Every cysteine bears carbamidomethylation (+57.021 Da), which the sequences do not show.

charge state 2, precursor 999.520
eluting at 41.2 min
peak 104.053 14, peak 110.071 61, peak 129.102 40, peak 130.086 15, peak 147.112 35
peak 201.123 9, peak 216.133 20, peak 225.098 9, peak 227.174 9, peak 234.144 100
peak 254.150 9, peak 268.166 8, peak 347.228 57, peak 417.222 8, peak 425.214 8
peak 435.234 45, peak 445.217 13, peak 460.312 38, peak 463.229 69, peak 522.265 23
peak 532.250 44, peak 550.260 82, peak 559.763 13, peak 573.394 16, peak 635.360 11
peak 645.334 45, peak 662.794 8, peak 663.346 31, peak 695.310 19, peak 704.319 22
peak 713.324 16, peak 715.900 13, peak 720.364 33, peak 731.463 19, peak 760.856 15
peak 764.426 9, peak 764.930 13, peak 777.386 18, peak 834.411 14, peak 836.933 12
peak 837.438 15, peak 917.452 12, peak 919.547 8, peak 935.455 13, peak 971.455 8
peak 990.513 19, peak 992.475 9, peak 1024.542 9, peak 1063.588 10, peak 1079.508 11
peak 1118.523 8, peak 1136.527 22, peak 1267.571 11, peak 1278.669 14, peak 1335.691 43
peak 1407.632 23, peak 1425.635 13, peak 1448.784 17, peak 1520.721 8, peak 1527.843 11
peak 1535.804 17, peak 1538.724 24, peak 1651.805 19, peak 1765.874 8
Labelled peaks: {"immonium M": 104.05, "immonium H": 110.07, "y1-H2O": 129.10, "y1-NH3": 130.09, "y1": 147.11, "internal SL": 201.12, "y2-H2O": 216.13, "internal HS": 225.10, "internal LL": 227.17, "y2": 234.14, "y3": 347.23, "a4": 435.23, "b4-H2O": 445.22, "y4": 460.31, "b4": 463.23, "a5": 522.27, "b5-H2O": 532.25, "b5": 550.26, "b13-H2O^2+": 559.76, "y5": 573.39, "b6-H2O": 645.33, "b15^2+": 662.79, "b6": 663.35, "b16-H2O^2+": 704.32, "b16^2+": 713.32, "b7": 720.36, "y7": 731.46, "b17-H2O^2+": 760.86, "b8": 777.39, "b9": 834.41, "y18^2+": 836.93, "y18^2+ isotope": 837.44, "b10-H2O": 917.45, "b10": 935.46, "prec-H2O^2+": 990.51, "b11": 992.48, "y11": 1063.59, "b12": 1079.51, "b13-H2O": 1118.52, "b13": 1136.53, "b14": 1267.57, "y14": 1278.67, "y15": 1335.69, "b16-H2O": 1407.63, "b16": 1425.64, "y16": 1448.78, "b17-H2O": 1520.72, "y17": 1535.80, "b17": 1538.72, "b18": 1651.81}
Matches:
1. [-17.0265]-QLTHSLGGGTGSGMGTLLISK 0.50
2. [-17.0265]-QLTHSLGGGTGSGMGTLLLSK 0.50
Measured neutral mass: 1997.025 Da

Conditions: This sample is of Homo sapiens origin. Conditions of this sample: run type: fraction series; strain: HCCLM3; material: cells; health: hepatocellular carcinoma; method: Q Exactive, data-dependent LC-MS/MS. The method of fragmentation was HCD.